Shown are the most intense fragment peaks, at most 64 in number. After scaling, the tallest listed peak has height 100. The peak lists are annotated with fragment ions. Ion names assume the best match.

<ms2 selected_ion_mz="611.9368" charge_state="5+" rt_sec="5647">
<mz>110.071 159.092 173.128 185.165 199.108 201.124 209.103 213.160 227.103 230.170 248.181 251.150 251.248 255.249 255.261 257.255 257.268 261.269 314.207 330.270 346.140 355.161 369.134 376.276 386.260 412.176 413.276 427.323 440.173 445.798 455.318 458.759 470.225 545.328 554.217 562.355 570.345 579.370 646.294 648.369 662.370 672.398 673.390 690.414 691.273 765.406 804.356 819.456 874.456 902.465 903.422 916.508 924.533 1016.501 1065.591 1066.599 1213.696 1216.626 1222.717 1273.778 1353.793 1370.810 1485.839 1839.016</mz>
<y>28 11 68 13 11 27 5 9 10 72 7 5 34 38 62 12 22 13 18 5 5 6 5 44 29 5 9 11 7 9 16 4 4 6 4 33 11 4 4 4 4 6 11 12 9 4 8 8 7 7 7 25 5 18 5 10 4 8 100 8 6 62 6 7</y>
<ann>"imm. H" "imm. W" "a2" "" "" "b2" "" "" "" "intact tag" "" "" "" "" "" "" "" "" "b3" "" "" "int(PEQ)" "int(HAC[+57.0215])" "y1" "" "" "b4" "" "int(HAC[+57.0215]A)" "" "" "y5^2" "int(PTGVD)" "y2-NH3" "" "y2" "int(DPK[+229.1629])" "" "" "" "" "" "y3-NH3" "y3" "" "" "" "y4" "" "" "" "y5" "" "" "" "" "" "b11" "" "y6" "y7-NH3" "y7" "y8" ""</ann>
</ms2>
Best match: SIIVLHAC[+57.0215]AHNPTGVDPK[+229.1629]PEQWK[+229.1629] (almost certain, 99%)
Formula: C132[13C]8H221N35[15N]2O37S | Cleavages seen: 12 of 22 | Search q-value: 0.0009 | From protein: Aspartate aminotransferase (A0A3Q2FD41) | Protein positions: 203-225 | Protein's organism: Cyprinodon variegatus | Stretches of unproven order: S1-I2, L5-N11, P12-V15

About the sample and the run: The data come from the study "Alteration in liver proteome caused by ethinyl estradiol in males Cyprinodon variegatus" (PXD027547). The sample was taken from Cyprinodon variegatus. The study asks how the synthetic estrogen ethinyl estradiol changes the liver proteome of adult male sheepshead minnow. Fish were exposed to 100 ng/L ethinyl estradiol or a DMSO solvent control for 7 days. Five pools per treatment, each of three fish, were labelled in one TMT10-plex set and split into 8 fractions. Liver proteins extracted in urea/thiourea/CHAPS by sonication, acetone precipitated, trypsin digested, TMT10-plex labelled, pooled, high-pH reversed-phase fractionated into 8 fractions; nanoLC (EASY-nLC) ESI-MS/MS on LTQ Orbitrap Elite. Sample details: run type: fraction series; material: liver; sex: male; TMT mix: 5 ethinyl estradiol 100 ng/L pools and 5 solvent control (DMSO) pools; time: 7 days exposure. The peptides come from proteins digested with trypsin. MS instrument: LTQ Orbitrap Elite.